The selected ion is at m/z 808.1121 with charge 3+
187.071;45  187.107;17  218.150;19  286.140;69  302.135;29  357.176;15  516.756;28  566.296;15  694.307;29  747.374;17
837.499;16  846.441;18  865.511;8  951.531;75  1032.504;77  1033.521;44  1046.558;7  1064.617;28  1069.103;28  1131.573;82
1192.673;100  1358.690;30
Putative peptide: DAVAAEHPLQVVGAINANHALLAK - 0.99
Theoretical neutral mass: 2421.3128 Da
Measured neutral mass: 2421.314 Da
Fragment matches:
187.071;45 [b(2)]  187.107;17 [?]  218.150;19 [y(2)]  286.140;69 [b(3)]  302.135;29 [?]  357.176;15 [b(4)]  516.756;28 [b(10)++]  566.296;15 [b(11)++]  694.307;29 [b(7)]  747.374;17 [?]
837.499;16 [y(8)]  846.441;18 [?]  865.511;8 [?]  951.531;75 [y(9)]  1032.504;77 [b(10)]  1033.521;44 [?]  1046.558;7 [b(21)++]  1064.617;28 [y(10)]  1069.103;28 [y(21)++]  1131.573;82 [b(11)]
1192.673;100 [y(12)]  1358.690;30 [b(14)]

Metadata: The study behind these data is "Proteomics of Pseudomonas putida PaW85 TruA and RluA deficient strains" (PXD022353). Sample origin: Pseudomonas putida KT2440. The sample: strain: PaW85 (KT2440 isogenic); material: whole cells; genotype: rluA deletion; medium: M9 glucose + casamino acids; time: mid-log phase. Enzymatic digestion was performed using trypsin. Instrument: LTQ Orbitrap XL.